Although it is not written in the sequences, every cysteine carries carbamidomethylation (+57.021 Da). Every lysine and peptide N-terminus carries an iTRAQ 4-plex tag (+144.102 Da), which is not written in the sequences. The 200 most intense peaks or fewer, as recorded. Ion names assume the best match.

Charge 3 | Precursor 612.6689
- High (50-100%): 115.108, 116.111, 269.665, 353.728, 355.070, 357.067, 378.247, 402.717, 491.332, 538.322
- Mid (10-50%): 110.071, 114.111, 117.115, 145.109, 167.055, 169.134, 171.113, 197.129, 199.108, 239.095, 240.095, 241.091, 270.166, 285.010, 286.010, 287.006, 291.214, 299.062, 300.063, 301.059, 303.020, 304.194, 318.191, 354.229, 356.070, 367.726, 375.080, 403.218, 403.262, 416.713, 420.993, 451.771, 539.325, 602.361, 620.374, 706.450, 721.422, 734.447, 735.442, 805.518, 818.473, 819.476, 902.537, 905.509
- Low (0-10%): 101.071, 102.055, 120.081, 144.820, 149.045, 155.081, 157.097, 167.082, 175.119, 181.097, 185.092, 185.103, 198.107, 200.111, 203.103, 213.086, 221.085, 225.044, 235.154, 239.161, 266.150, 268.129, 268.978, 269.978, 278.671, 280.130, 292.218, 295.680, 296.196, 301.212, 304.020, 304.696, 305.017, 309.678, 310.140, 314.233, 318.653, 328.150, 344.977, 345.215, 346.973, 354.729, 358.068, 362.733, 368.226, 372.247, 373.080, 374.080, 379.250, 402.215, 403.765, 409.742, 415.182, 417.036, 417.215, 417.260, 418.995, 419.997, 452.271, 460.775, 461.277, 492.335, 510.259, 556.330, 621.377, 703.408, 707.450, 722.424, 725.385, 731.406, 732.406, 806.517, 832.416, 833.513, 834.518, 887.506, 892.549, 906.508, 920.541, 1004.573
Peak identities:
102.055: imm E
114.111: reporter ion
115.108: reporter ion
116.111: reporter ion
117.115: reporter ion
145.109: whole tag
235.154: b3++
269.665: b4-H3PO4++
270.166: b4-H3PO4++ M+1
291.214: y1
292.218: y1 M+1
296.196: internal PVV
301.212: b1
310.140: b4-NH3++
318.191: b5-H3PO4++
318.653: b4++
328.150: internal PTE
367.726: b6-H3PO4++
368.226: b6-H3PO4++ M+1
372.247: b2
378.247: y2
379.250: y2 M+1
409.742: y6++
415.182: internal SPTE
416.713: b6++
417.215: b6++ M+1
417.260: b7-H3PO4++
460.775: b8-H3PO4++
461.277: b8-H3PO4++ M+1
491.332: y3
492.335: y3 M+1
538.322: b4-H3PO4
539.325: b4-H3PO4 M+1
602.361: y4-H2O
620.374: y4
621.377: y4 M+1
703.408: y5-H2O
721.422: y5
722.424: y5 M+1
734.447: b6-H3PO4
818.473: y6
819.476: y6 M+1
832.416: b6
833.513: b7-H3PO4
834.518: b7-H3PO4 M+1
905.509: y7
906.508: y7 M+1
920.541: b8-H3PO4
1004.573: y8
Matches:
* RAPS[+79.9663]PVVSPTELSK: 99%
Modifications: phosphorylation on S4
Calculated monoisotopic mass: 1834.9797 Da
Explained intensity: 45%
Backbone bonds with an ion: 12 of 13
From protein: SH3 and multiple ankyrin repeat domains protein 2 (Shank2, Q80Z38)
Residues: 1331-1344
Observed mass: 1834.985 Da
Order not fixed by the main ion series: P5-V6

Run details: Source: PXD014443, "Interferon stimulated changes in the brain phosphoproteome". The sample was taken from Mus musculus. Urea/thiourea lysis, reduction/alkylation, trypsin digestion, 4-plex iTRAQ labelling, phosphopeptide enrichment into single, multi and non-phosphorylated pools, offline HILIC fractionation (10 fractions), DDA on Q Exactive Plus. The enzyme used for digestion was trypsin.